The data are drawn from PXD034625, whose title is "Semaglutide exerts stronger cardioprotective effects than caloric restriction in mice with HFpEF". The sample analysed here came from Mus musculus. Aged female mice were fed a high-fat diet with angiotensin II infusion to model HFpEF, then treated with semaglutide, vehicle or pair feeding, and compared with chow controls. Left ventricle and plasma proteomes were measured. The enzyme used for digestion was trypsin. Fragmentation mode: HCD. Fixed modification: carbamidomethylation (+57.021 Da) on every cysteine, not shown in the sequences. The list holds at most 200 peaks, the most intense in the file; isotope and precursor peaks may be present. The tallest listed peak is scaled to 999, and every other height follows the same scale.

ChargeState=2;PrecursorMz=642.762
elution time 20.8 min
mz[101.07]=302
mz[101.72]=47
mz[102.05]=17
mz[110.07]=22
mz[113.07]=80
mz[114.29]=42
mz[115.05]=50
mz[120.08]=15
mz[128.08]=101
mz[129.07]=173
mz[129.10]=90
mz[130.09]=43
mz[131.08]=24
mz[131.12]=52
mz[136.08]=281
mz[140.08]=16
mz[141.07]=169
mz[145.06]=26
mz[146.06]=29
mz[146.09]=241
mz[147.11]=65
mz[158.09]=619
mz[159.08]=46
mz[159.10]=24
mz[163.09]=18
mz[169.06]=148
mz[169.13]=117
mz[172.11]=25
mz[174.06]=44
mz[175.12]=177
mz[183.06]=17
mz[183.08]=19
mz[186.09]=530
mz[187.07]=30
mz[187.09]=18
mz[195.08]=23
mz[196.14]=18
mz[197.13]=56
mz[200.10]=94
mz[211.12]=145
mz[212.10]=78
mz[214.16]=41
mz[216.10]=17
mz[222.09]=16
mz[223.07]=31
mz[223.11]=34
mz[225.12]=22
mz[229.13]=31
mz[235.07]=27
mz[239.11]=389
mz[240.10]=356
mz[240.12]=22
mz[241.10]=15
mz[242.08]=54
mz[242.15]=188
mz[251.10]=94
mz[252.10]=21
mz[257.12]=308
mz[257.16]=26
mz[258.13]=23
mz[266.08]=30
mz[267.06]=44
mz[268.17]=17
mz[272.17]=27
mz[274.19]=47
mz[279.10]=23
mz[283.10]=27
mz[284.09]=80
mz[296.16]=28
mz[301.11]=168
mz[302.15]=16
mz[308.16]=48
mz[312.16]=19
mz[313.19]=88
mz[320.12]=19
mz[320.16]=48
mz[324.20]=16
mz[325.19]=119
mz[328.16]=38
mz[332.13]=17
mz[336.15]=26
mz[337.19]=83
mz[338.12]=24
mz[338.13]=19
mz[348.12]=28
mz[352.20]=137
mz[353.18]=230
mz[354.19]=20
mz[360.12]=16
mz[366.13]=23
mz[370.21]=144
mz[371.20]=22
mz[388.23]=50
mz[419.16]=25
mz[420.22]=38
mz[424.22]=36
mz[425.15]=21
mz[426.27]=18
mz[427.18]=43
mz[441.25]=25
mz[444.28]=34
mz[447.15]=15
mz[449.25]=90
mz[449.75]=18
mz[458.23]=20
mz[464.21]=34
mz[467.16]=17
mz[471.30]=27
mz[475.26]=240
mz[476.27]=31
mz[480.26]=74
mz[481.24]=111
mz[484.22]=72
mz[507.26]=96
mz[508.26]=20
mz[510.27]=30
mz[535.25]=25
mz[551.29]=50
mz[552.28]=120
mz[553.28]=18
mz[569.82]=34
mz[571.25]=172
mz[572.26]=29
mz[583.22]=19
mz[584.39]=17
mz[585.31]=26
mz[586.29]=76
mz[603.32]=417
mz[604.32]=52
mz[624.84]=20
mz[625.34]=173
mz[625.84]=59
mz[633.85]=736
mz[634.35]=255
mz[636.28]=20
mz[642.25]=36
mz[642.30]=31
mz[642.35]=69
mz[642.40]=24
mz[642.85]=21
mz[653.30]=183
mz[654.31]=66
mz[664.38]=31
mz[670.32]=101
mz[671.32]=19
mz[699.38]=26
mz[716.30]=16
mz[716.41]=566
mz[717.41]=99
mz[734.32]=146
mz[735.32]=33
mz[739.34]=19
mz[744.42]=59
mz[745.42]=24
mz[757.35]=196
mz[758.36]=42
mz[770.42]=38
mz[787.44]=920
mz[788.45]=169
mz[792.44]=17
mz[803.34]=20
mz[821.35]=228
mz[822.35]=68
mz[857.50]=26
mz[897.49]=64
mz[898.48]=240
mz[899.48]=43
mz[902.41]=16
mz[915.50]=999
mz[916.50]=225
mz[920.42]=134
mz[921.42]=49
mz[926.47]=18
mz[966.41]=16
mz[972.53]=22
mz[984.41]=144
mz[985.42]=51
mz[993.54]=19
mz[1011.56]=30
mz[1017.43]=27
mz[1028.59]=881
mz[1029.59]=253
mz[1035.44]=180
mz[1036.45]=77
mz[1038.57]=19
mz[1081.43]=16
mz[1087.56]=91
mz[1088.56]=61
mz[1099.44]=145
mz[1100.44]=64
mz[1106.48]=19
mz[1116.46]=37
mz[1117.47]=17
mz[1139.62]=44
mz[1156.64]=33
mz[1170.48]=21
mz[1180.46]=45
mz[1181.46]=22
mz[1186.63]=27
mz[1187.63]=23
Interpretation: NADYSYSM(+15.99)W(+3.99)K
Posterior probability: 90%
Modifications: oxidation on M8 and oxidation to kynurenine on W9 | Calculated monoisotopic mass: 1283.5129 Da | Cleavages seen: 9 of 9 | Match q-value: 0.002 | From protein: Complement C5 (C5, P06684) | Organism: Mus musculus | Precursor neutral mass: 1283.509 Da | Stretches of unproven order: none
Fragment ions: 129.10 -> y1-H2O+, 130.09 -> y1-NH3+, 136.08 -> immonium Y, 147.11 -> y1+, 158.09 -> a2+, 159.10 -> a2+ M+1, 169.06 -> b2-NH3+, 186.09 -> b2+, 187.09 -> b2+ M+1, 283.10 -> b3-H2O+, 284.09 -> b3-NH3+, 301.11 -> b3+, 320.16 -> y2-NH3+, 337.19 -> y2+, 420.22 -> y3-CH4SO+, 447.15 -> b4-NH3+, 484.22 -> y3+, 507.26 -> y4-CH4SO+, 508.26 -> y4-CH4SO+ M+1, 571.25 -> y4+, 572.26 -> y4+ M+1, 670.32 -> y5-CH4SO+, 671.32 -> y5-CH4SO+ M+1, 716.30 -> y5-H2O+, 734.32 -> y5+, 735.32 -> y5+ M+1, 757.35 -> y6-CH4SO+, 758.36 -> y6-CH4SO+ M+1, 803.34 -> y6-H2O+, 821.35 -> y6+, 822.35 -> y6+ M+1, 920.42 -> y7-CH4SO+, 921.42 -> y7-CH4SO+ M+1, 966.41 -> y7-H2O+, 984.41 -> y7+, 985.42 -> y7+ M+1, 1035.44 -> y8-CH4SO+, 1036.45 -> y8-CH4SO+ M+1, 1081.43 -> y8-H2O+, 1099.44 -> y8+, 1100.44 -> y8+ M+1, 1106.48 -> y9-CH4SO+, 1170.48 -> y9+